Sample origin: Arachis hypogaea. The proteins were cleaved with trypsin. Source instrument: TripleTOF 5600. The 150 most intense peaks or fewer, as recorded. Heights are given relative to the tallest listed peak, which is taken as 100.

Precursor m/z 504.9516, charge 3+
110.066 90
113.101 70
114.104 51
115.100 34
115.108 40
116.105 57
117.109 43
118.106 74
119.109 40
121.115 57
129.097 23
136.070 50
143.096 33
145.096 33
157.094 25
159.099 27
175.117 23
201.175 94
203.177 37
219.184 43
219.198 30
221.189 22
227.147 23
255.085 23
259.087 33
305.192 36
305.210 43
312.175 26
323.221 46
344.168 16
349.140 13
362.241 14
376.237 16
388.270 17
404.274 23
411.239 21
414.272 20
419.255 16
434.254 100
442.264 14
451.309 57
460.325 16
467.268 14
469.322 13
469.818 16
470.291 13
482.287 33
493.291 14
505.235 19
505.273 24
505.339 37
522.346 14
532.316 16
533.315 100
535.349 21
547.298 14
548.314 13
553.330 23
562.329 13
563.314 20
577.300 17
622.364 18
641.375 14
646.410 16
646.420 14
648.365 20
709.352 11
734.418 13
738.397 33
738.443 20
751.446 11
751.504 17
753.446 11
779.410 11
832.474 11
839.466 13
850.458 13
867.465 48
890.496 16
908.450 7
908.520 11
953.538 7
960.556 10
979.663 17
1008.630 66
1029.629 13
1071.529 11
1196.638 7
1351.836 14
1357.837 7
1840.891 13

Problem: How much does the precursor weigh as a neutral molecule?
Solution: 1511.833 Da, which is the difference m/z − 1.00728 multiplied by 3.

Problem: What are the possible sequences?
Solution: (itraq8)-EVIEGQAAVHR [99%]

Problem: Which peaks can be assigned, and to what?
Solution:
  113.101 reporter ion
  114.104 reporter ion
  115.108 reporter ion
  116.105 reporter ion
  117.109 reporter ion
  118.106 reporter ion
  119.109 reporter ion
  121.115 reporter ion
  175.117 y1
  305.210 tag ion
  312.175 y2
  411.239 y3
  434.254 b1
  482.287 y4
  533.315 b2
  553.330 y5
  646.410 b3
  738.397 y7
  832.474 b5

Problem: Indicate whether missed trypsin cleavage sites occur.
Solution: Zero missed sites.

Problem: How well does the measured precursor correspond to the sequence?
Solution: The m/z should be 504.9527 in theory, so the error is -2.2 ppm.